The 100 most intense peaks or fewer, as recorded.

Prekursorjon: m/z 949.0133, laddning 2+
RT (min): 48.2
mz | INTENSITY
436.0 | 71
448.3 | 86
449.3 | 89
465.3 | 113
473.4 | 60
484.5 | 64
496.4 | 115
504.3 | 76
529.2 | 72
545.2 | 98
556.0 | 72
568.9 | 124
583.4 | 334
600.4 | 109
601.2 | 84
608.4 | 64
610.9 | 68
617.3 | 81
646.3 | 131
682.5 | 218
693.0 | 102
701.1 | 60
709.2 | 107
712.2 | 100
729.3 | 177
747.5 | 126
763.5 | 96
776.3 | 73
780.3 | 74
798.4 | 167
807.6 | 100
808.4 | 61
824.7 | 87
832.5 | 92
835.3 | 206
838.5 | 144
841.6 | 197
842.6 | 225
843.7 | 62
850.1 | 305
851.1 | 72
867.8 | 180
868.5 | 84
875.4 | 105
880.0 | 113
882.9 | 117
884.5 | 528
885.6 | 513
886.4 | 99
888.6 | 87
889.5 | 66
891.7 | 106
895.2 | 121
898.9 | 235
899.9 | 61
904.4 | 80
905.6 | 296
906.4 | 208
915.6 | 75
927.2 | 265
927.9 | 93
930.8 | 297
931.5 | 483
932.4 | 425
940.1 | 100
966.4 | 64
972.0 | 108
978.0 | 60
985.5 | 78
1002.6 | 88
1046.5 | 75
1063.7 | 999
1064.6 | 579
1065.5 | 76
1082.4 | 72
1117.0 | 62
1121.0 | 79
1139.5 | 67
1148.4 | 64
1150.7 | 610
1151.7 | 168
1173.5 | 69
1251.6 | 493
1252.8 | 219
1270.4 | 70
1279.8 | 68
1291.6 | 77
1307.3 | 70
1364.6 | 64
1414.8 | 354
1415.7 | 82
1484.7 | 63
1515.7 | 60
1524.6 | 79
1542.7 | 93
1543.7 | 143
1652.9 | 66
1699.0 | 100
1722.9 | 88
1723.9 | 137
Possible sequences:
1. TPGVQYTSPGAGVVSAIHR (prob. 0.98)
Chemical formula: C83H133N25O26
Calculated monoisotopic mass: 1895.9854 Da
Error: +14.1 ppm
Share of listed intensity explained: 40%
Bond coverage: 12 of 18
Order not shown by the fragments: T1-P2, G3-V4, G10-A11, G12-V13, A16-H18
Labelled peaks: y11 1063.7 | y12 1150.7 | y11 iso1 1064.6 | y13 1251.6 | b9 931.5 | y14 1414.8 | y5 583.4 | y17 2+ 850.1 | y13 iso1 1252.8 | y6 682.5 | y12 iso1 1151.7 | y8 838.5 | b6 646.3 | b7 747.5 | y4 496.4 | b5-H2O 465.3 | y17 1699.0 | prec-H2O 2+ 940.1 | y7-H2O 763.5 | y15 1542.7 | b18 1722.9 | y14 iso1 1415.7 | y11-NH3 1046.5

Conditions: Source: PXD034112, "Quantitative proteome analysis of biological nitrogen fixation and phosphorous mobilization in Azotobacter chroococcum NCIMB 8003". Conditions of this sample: organism: Azotobacter chroococcum; strain: NCIMB 8003; material: cells. Digestion: trypsin. Fragmentation by CID; spectra measured on Orbitrap Fusion. Expect fragment mass errors of up to 0.5 m/z.